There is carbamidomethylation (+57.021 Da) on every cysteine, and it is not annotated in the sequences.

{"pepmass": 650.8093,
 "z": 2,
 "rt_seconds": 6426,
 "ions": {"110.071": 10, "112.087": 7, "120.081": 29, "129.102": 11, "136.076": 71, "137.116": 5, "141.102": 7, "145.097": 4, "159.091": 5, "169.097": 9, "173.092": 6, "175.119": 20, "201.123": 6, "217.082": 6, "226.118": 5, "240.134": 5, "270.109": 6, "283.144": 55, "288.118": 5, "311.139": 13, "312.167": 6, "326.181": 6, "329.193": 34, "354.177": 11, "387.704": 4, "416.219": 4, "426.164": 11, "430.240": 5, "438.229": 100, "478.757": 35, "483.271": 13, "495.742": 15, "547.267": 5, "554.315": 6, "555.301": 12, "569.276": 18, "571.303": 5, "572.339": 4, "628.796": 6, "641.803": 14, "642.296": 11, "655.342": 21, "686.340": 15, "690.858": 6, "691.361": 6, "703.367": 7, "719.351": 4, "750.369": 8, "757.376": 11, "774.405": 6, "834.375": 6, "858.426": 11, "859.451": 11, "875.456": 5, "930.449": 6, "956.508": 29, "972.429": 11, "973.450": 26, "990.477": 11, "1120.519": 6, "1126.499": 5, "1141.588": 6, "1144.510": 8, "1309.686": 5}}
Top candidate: YFDTAMSRPGR 0.99
Mods: none | Monoisotopic mass: 1299.6030 Da | Precursor error: +0.8 ppm | Cleavages seen: 7 of 10 | Neutral mass: 1299.604 Da
Peak assignments: 112.09 -> immonium R-NH3 | 120.08 -> immonium F | 136.08 -> immonium Y | 145.10 -> internal-TA-CO | 173.09 -> internal-TA | 175.12 -> y1 | 217.08 -> internal-DT | 270.11 -> internal-DTA-H2O | 283.14 -> a2 | 288.12 -> internal-DTA | 311.14 -> b2 | 312.17 -> y3-NH3 | 329.19 -> y3 | 387.70 -> y7++ | 426.16 -> b3 | 438.23 -> y8++ | 495.74 -> y9++ | 554.32 -> y5-H2O | 555.30 -> y5-NH3 | 569.28 -> y10++ | 641.80 -> p-H2O++ | 642.30 -> p-NH3++ | 686.34 -> y6-NH3 | 703.37 -> y6 | 757.38 -> y7-NH3 | 774.41 -> y7 | 858.43 -> y8-NH3 | 875.46 -> y8 | 972.43 -> b8 | 973.45 -> y9-NH3 | 990.48 -> y9 | 1120.52 -> y10-NH3 | 1126.50 -> b10

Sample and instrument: The sample is from Homo sapiens. The sample: material: formalin-fixed paraffin-embedded tumor tissue; clinical group: diffuse large B-cell lymphoma; mixed: patient tumor and super-SILAC cell line standard; extract: tryptic peptides, strong anion exchange fractionation. How were the ions fragmented? By HCD.